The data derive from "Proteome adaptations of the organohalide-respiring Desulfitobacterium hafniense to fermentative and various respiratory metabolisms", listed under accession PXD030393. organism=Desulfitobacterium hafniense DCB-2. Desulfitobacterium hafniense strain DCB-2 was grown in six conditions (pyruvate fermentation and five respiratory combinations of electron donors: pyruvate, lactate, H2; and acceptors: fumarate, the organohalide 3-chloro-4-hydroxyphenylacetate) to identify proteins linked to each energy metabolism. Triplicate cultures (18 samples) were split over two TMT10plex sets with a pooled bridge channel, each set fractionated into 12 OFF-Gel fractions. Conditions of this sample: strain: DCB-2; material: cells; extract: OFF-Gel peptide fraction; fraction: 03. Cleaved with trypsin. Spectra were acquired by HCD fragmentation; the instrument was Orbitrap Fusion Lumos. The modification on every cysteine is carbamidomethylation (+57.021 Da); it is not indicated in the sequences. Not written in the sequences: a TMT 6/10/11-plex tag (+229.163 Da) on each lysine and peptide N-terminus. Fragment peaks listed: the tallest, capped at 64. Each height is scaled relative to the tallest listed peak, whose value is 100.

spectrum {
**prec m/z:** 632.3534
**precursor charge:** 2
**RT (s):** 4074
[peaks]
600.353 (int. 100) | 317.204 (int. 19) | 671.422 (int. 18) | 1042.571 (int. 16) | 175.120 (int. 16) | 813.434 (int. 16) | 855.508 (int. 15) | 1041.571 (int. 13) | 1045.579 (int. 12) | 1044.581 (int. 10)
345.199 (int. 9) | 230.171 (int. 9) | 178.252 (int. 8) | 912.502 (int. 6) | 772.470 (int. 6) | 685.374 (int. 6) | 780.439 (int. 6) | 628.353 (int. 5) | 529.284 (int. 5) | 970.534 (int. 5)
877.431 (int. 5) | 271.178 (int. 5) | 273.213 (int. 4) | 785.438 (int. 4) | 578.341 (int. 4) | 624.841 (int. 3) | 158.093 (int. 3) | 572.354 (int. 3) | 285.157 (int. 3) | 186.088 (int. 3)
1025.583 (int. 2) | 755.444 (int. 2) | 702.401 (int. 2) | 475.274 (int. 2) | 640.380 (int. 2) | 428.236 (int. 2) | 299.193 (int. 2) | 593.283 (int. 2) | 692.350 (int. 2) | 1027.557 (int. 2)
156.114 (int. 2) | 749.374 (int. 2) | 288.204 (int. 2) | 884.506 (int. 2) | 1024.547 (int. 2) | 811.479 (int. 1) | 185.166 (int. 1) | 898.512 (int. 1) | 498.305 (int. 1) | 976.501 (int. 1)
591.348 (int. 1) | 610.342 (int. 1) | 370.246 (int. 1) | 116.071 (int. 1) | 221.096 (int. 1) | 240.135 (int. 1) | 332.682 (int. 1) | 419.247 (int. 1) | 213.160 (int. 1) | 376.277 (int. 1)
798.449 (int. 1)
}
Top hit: DM(+15.99)TVGQVLR
Posterior probability: 99%
Mods: oxidation on M2
Precursor error: +5.3 ppm
Intensity explained: 70%
Bond coverage: 8 of 8
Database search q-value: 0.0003
Protein match: DUF1858 domain-containing protein (Dhaf_4076, B8FT69)
Location: 5-13
Protein's organism: Desulfitobacterium hafniense
Measured neutral mass: 1262.692 Da
Order taken from the database: none
Assigned peaks: 175.120 [y1], 288.204 [y2], 572.354 [y5], 671.422 [y6], 772.470 [y7], 345.199 [b1], 593.283 [b3], 692.350 [b4], 749.374 [b5], 877.431 [b6], 976.501 [b7], 158.093 [y1-NH3], 271.178 [y2-NH3], 370.246 [y3-NH3], 498.305 [y4-NH3], 755.444 [y7-NH3], 855.508 [y8-CH4SO], 428.236 [b2-CH4SO], 529.284 [b3-CH4SO], 628.353 [b4-CH4SO], 685.374 [b5-CH4SO], 813.434 [b6-CH4SO], 912.502 [b7-CH4SO], 1025.583 [b8-CH4SO], 317.204 [a1], 600.353 [parent-CH4SO^2], 285.157 [int VGQ], 230.171 [tag ion]